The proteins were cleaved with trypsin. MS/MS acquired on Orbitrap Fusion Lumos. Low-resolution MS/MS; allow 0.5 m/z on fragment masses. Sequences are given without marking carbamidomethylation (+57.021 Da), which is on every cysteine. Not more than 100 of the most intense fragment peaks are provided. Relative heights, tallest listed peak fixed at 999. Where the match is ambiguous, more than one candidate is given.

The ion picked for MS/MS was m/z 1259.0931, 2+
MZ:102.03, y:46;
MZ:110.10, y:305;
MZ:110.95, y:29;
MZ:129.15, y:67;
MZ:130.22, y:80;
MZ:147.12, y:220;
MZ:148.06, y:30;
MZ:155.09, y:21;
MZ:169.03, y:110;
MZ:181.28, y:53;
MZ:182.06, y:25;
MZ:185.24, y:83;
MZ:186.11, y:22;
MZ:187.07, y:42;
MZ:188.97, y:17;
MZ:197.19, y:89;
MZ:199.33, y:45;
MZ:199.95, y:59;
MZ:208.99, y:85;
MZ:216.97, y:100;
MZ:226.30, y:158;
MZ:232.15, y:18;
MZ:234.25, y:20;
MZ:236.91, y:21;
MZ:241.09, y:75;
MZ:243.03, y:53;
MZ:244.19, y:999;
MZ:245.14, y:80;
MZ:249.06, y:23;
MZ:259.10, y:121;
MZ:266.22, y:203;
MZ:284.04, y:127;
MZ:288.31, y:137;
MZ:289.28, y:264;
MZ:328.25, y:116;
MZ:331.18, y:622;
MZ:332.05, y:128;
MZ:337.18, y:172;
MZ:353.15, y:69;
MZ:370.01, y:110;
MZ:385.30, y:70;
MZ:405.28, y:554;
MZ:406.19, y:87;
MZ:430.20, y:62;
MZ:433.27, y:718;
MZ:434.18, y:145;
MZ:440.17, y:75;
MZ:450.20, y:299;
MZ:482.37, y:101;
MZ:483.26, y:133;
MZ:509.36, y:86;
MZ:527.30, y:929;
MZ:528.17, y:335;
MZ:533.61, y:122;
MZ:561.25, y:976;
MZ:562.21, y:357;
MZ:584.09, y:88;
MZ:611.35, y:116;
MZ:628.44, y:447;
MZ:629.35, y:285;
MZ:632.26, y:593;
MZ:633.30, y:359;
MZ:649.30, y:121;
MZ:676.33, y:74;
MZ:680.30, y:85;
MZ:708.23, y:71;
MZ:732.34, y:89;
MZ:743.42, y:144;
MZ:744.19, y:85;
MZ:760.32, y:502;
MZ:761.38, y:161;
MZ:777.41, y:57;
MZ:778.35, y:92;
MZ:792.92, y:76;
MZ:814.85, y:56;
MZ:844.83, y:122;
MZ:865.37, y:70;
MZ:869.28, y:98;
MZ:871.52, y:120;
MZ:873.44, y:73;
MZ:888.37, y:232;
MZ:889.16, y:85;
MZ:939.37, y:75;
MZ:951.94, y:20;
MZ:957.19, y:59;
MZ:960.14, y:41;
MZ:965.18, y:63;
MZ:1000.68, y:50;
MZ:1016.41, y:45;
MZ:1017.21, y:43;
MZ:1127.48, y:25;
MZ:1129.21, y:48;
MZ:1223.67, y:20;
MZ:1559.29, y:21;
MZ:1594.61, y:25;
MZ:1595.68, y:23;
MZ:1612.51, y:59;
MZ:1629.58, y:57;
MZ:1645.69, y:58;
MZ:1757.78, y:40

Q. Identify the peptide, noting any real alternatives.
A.
  [Gln->pyro-Glu]-QLAHQAQQQLEEEEEDTPVSPK	0.99

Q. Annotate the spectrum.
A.
m/z 244.19: y(2)
m/z 561.25: b(5)
m/z 527.30: y(5)
m/z 433.27: b(4)
m/z 331.18: y(3)
m/z 632.26: b(6)
m/z 405.28: a(4)
m/z 760.32: b(7)
m/z 628.44: y(6)
m/z 562.21: b(5)+i
m/z 528.17: y(5)+i
m/z 110.10: imm(H)
m/z 888.37: b(8)
m/z 147.12: y(1)
m/z 761.38: b(7)+i
m/z 434.18: b(4)+i
m/z 743.42: y(7)
m/z 871.52: b(8)-17
m/z 611.35: y(6)-17
m/z 732.34: a(7)
m/z 197.19: a(2)
m/z 509.36: y(5)-18
m/z 129.15: y(1)-18
m/z 430.20: y(4)
m/z 1645.69: b(14)
m/z 1016.41: b(9)

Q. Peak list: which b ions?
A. b4, b5, b6, b7, b8, b9 and b14.

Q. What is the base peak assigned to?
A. Identity of m/z 244.19: y(2) - the last 2 residues (PK), charge 1+.

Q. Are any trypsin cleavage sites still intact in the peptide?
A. None.

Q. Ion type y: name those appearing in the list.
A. y1, y2, y3, y4, y5, y6 and y7.